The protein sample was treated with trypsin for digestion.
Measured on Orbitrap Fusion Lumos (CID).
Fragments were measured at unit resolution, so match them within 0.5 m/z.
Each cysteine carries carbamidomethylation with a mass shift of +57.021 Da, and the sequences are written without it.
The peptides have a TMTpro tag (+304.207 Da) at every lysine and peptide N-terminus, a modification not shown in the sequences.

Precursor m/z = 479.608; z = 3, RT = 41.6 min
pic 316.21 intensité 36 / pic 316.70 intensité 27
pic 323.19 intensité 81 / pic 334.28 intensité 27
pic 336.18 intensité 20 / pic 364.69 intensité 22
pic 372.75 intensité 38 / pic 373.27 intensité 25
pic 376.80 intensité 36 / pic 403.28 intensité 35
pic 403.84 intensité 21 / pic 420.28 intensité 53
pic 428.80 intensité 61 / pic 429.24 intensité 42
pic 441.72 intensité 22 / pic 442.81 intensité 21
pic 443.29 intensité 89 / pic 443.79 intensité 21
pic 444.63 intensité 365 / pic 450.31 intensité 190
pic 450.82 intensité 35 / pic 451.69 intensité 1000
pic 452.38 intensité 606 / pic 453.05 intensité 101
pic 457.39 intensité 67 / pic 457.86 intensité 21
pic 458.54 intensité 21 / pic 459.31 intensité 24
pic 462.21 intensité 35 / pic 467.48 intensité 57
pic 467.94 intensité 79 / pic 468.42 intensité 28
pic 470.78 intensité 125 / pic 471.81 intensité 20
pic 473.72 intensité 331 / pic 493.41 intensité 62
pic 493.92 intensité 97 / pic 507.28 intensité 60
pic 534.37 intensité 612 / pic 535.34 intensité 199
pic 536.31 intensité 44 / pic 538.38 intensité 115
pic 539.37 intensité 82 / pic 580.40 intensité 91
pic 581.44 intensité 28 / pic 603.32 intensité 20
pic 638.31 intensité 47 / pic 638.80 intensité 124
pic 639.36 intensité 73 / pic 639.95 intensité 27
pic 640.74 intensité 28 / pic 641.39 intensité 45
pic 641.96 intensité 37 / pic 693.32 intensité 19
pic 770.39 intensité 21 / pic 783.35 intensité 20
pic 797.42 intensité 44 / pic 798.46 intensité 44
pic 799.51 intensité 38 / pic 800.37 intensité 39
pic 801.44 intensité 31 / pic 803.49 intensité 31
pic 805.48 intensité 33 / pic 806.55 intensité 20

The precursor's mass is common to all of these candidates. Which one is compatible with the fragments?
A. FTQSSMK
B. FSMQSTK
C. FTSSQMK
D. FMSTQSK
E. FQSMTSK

E

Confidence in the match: firm
Assigned peaks: {"450.31": "b5++", "452.38": "b1+", "473.72": "p-H2O+++", "538.38": "y2+", "580.40": "b2+", "581.44": "b2+ isotope", "798.46": "b4+"}